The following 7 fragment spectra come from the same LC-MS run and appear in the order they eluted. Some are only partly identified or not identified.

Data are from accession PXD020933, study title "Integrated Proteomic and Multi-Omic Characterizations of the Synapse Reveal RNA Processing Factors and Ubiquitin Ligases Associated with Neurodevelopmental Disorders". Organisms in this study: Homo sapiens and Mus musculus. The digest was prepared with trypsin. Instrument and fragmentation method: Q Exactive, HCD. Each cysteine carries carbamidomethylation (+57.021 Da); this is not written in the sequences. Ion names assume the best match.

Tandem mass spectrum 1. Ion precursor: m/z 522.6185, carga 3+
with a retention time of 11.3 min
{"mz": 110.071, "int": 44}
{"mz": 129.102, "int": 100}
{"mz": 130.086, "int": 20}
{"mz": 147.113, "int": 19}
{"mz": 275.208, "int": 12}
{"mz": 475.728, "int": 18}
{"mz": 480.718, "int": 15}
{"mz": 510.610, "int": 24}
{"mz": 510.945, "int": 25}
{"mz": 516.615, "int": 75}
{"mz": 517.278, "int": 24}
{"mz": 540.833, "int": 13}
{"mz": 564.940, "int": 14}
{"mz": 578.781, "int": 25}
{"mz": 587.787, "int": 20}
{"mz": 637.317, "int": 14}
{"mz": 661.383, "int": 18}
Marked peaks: none made
Call: unassigned
Neutral mass: 1564.834 Da

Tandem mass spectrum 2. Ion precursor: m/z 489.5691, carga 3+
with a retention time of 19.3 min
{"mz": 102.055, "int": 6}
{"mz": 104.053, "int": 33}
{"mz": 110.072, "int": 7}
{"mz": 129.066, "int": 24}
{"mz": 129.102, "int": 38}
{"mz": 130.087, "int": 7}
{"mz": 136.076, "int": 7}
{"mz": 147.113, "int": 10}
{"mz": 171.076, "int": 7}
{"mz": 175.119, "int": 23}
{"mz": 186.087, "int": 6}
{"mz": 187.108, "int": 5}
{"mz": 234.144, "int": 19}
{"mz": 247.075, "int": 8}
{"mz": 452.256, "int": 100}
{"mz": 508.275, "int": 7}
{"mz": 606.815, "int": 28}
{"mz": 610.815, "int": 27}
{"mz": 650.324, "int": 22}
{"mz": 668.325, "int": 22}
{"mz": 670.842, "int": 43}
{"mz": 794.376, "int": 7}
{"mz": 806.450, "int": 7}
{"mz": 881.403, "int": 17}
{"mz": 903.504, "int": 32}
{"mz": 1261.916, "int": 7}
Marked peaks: none made
Call: none found
Neutral mass: 1465.685 Da

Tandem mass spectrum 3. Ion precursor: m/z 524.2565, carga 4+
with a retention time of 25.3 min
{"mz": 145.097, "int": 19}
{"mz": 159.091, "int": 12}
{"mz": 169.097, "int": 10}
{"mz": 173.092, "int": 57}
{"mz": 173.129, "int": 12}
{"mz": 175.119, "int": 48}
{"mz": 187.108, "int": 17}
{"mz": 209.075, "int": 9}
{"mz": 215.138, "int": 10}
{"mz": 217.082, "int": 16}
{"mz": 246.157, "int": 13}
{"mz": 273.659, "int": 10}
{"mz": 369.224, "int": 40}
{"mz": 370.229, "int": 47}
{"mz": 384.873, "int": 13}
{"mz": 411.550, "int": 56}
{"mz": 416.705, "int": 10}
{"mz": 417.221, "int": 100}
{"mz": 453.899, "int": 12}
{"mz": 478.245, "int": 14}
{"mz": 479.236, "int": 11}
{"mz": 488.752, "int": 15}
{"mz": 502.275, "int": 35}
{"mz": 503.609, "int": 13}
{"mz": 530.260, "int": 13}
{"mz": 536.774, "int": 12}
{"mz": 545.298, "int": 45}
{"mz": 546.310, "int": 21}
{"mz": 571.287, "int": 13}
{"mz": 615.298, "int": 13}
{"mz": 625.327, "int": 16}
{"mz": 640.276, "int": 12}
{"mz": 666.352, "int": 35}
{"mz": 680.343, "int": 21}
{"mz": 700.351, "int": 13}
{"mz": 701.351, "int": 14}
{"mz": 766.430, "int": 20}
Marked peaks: none made
Call: no confident match
Neutral mass: 2092.997 Da

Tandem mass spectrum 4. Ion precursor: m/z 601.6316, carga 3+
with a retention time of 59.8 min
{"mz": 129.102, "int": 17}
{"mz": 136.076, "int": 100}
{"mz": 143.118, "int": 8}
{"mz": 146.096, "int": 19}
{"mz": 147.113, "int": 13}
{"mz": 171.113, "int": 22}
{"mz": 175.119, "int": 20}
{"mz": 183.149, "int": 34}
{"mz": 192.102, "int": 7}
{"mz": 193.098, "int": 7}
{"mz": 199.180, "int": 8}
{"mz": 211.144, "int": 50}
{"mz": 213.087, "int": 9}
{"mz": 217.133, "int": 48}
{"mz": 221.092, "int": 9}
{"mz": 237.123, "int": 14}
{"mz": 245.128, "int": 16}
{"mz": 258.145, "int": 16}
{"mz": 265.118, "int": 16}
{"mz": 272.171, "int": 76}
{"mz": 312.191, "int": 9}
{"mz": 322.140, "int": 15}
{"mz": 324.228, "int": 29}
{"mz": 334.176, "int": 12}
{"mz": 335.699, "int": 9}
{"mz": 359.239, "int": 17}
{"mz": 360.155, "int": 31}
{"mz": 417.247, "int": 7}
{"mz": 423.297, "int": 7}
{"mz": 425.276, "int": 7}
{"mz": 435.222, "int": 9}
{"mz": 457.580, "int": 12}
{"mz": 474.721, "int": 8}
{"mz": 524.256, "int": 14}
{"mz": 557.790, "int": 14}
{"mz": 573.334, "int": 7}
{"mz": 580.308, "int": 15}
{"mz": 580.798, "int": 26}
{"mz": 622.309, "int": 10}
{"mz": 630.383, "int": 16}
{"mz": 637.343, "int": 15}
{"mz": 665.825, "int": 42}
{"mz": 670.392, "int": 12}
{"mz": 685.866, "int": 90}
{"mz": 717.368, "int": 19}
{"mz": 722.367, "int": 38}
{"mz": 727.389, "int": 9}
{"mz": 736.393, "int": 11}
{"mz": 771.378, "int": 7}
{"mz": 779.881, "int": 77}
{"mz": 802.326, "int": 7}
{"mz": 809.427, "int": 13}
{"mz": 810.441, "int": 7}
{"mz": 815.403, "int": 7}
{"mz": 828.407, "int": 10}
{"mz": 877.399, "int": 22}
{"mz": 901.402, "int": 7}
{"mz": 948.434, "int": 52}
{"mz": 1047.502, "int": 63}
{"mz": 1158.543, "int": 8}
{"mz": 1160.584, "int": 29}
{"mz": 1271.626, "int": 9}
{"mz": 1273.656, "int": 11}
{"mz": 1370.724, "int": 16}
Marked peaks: y1 = 147.113, y7 = 670.392, y7^2 = 335.699, y13^2 = 665.825, y16^2 = 815.403, y1-H2O = 129.102
Call: (ac)-MLSVDMDNKGNGPVGVK
Certainty: 0.45
Neutral mass: 1801.873 Da

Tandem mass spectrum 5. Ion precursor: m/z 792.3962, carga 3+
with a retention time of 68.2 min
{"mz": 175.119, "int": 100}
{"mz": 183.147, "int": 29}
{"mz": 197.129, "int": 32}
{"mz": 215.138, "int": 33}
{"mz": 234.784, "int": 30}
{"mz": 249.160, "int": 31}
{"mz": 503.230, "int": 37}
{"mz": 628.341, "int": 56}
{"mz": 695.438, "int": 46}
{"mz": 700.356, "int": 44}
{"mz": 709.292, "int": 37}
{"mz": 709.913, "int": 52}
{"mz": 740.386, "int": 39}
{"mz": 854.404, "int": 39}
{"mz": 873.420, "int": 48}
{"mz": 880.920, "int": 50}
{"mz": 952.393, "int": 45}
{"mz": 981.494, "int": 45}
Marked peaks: none made
Call: no peptide assigned
Neutral mass: 2374.167 Da

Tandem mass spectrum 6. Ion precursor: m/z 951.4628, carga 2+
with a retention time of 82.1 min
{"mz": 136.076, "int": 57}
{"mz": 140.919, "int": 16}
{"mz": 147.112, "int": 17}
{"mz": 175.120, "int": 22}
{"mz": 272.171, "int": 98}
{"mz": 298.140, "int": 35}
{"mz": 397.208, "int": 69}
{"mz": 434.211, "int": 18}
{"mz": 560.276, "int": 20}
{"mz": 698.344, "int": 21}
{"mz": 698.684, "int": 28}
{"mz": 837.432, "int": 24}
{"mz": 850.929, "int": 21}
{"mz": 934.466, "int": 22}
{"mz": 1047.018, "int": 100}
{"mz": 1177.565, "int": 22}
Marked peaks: none made
Call: no peptide assigned
Neutral mass: 1900.911 Da

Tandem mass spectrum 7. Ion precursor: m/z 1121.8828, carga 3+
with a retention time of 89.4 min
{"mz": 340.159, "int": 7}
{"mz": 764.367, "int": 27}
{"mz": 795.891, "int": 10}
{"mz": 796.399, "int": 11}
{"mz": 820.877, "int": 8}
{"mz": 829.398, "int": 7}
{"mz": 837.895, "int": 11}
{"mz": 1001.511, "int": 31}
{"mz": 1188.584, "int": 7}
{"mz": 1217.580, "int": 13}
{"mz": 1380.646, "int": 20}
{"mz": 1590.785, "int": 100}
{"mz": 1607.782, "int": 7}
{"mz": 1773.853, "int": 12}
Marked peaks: y8 = 1001.511, y10 = 1217.580, y11 = 1380.646, y13 = 1590.785, y13^2 = 795.891, b11 = 1188.584, b14^2 = 764.367, b15^2 = 837.895, b16 = 1773.853, b15-NH3^2 = 829.398, internal PNQ = 340.159, y13^2 M+1 = 796.399
Call: SSSGM(ox)PIRIENPNQFVPLYTDPQEVLEMR
Certainty: 0.90
Error: -0.3 ppm
Protein: Beta-adducin (ADD2, P35612)
Neutral mass: 3362.627 Da